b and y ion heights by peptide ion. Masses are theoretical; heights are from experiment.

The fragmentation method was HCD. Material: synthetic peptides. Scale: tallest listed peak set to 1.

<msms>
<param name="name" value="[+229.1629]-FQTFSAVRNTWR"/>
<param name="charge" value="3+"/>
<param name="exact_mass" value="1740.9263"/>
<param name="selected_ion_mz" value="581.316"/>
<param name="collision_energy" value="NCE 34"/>
<mz>175.119 361.198 366.699 377.239 416.233 451.751 462.246 495.267 505.297 568.802 576.289 583.830 606.345 619.325 640.851 683.355 691.375 753.413 784.415 840.445 911.482 1010.551</mz>
<y>1.000 0.120 0.030 0.210 0.060 0.080 0.110 0.050 0.340 0.070 0.410 0.280 0.790 0.090 0.130 0.300 0.400 0.200 0.450 0.150 0.190 0.050</y>
<ann>"y1" "y2" "y5^2" "b1" "y6^2" "y7^2" "y3" "y8^2" "b2" "y9^2" "y4" "b8^2" "b3" "y10^2" "b9^2" "y11^2" "b10^2" "b4" "b11^2" "b5" "b6" "b7"</ann>
</msms>

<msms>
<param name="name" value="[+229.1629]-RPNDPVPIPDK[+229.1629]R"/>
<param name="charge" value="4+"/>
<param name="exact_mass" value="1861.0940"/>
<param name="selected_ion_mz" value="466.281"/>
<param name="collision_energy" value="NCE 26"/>
<mz>175.119 266.692 356.701 454.761 477.800 503.288 559.830 563.335 575.861 665.869 712.394 908.515 954.593</mz>
<y>0.010 1.000 0.490 0.070 0.130 0.020 0.070 0.020 0.360 0.600 0.040 0.020 0.010</y>
<ann>"y1" "y2^2" "b4^2" "b6^2" "y6^2" "b7^2" "b8^2" "b11^3" "y8^2" "b10^2" "b4" "b6" "y6"</ann>
</msms>

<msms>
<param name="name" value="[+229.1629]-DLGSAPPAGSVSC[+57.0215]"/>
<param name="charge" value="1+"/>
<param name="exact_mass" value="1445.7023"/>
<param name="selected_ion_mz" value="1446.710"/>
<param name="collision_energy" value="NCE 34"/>
<mz>179.048 266.081 345.197 458.281 515.303 602.335 673.372 677.292 770.425 774.345 845.382 867.477 938.514 995.536 1082.568 1181.636 1268.668</mz>
<y>0.010 0.050 0.230 0.110 0.160 0.560 0.670 0.150 0.130 1.000 0.030 0.010 0.050 0.040 0.050 0.030 0.020</y>
<ann>"y1" "y2" "b1" "b2" "b3" "b4" "b5" "y7" "b6" "y8" "y9" "b7" "b8" "b9" "b10" "b11" "b12"</ann>
</msms>

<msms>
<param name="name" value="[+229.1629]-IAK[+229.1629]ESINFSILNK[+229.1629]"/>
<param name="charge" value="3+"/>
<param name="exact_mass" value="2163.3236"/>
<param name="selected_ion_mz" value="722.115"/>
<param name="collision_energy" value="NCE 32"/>
<mz>302.205 343.254 376.276 386.278 414.291 450.800 490.319 494.316 550.858 603.403 607.879 681.413 724.929 771.549 781.471 803.519 838.013 876.027 895.035 900.592 911.546 950.587 987.624 1064.630 1100.708 1177.714 1214.751 1264.746 1361.819 1393.789 1448.851 1561.935</mz>
<y>0.010 0.160 0.280 0.060 0.040 0.250 0.620 0.330 0.400 0.800 0.870 0.620 1.000 0.020 0.550 0.470 0.340 0.060 0.140 0.030 0.290 0.190 0.050 0.220 0.040 0.040 0.050 0.070 0.020 0.020 0.040 0.030</y>
<ann>"y3^2" "b1" "y1" "b3^2" "b2" "b4^2" "y2" "b5^2" "b6^2" "y3" "b7^2" "b8^2" "b9^2" "b3" "b10^2" "y5" "b11^2" "y11^2" "b12^2" "b4" "y12^2" "y6" "b5" "y7" "b6" "y8" "b7" "y9" "b8" "y10" "b9" "b10"</ann>
</msms>

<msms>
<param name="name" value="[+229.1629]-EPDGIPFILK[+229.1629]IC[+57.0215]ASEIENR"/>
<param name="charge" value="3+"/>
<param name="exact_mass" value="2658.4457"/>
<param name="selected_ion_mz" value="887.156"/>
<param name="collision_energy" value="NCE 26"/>
<mz>175.119 289.162 359.213 418.204 456.266 531.289 571.292 628.314 660.331 724.890 741.398 747.363 781.432 784.976 818.400 837.974 841.518 911.508 921.534 957.052 960.035 978.431 985.519 1000.568 1016.577 1045.088 1065.089 1091.515 1098.603 1121.631 1151.127 1186.153 1211.687 1243.174 1448.773 1561.857 1919.062</mz>
<y>0.160 0.460 1.000 0.040 0.020 0.160 0.550 0.130 0.020 0.110 0.400 0.060 0.120 0.350 0.070 0.070 0.200 0.010 0.060 0.050 0.430 0.150 0.070 0.030 0.020 0.350 0.110 0.130 0.040 0.040 0.460 0.150 0.030 0.080 0.060 0.050 0.030</y>
<ann>"y1" "y2" "b1" "y3" "b2" "y4" "b3" "b4" "y5" "y10^2" "b5" "y6" "y11^2" "b10^2" "y7" "y12^2" "b11^2" "y13^2" "b12^2" "b13^2" "y14^2" "y8" "b7" "b14^2" "y15^2" "y16^2" "b15^2" "y9" "b8" "b16^2" "y18^2" "b17^2" "b9" "b18^2" "y10" "y11" "y14"</ann>
</msms>

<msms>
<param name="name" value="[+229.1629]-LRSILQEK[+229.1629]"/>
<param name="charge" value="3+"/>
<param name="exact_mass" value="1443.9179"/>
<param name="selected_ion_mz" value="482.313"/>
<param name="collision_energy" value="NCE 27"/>
<mz>250.181 293.697 317.192 350.239 373.734 376.276 406.781 470.811 505.318 535.332 633.377 746.461 859.545</mz>
<y>0.186 0.186 0.186 0.140 0.116 1.000 0.279 0.558 0.977 0.372 0.558 0.140 0.093</y>
<ann>"b2^2" "b3^2" "y3^2" "b4^2" "y4^2" "y1" "b5^2" "b6^2" "y2" "b7^2" "y3" "y4" "y5"</ann>
</msms>

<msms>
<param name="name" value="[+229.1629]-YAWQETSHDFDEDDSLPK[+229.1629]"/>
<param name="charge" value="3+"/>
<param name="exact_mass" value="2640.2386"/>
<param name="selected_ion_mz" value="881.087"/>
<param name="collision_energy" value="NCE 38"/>
<mz>376.276 393.234 464.271 473.328 586.413 650.350 673.445 674.312 778.409 788.472 805.360 907.451 984.908 1008.499 1095.531 1294.636</mz>
<y>0.400 0.110 0.150 1.000 0.060 0.170 0.110 0.320 0.140 0.090 0.090 0.180 0.060 0.110 0.090 0.040</y>
<ann>"y1" "b1" "b2" "y2" "y3" "b3" "y4" "b9^2" "b4" "y5" "b11^2" "b5" "b14^2" "b6" "b7" "y9"</ann>
</msms>

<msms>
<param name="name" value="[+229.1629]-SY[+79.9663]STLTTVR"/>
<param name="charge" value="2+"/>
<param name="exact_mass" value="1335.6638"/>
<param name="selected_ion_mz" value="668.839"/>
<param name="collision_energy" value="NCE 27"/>
<mz>175.119 274.187 317.202 375.235 476.283 560.232 690.414 748.312 777.446 861.396 962.443 1020.476 1063.491 1162.559</mz>
<y>1.000 0.170 0.090 0.240 0.270 0.040 0.040 0.060 0.040 0.150 0.070 0.040 0.030 0.120</y>
<ann>"y1" "y2" "b1" "y3" "y4" "b2" "y6" "b4" "y7" "b5" "b6" "y8" "b7" "b8"</ann>
</msms>

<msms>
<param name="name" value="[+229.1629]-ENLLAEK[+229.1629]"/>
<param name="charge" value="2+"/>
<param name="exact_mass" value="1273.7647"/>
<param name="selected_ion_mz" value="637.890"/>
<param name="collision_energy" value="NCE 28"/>
<mz>359.213 376.276 473.256 505.318 576.355 586.340 689.440 699.424 770.461 802.524 899.504 916.567</mz>
<y>0.750 0.880 0.410 0.550 1.000 0.840 0.930 0.810 0.470 0.360 0.490 0.610</y>
<ann>"b1" "y1" "b2" "y2" "y3" "b3" "y4" "b4" "b5" "y5" "b6" "y6"</ann>
</msms>

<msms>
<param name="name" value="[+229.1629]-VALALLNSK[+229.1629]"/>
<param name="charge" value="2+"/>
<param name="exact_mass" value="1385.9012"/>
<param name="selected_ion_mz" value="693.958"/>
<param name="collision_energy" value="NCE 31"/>
<mz>329.239 376.276 400.276 463.308 513.360 577.351 584.397 690.435 697.481 803.519 810.565 874.556 924.608 987.640 1011.640 1058.677</mz>
<y>0.880 0.230 0.730 0.360 0.810 0.710 0.830 0.860 0.840 0.660 0.490 0.790 0.230 0.490 0.100 1.000</y>
<ann>"b1" "y1" "b2" "y2" "b3" "y3" "b4" "y4" "b5" "y5" "b6" "y6" "b7" "y7" "b8" "y8"</ann>
</msms>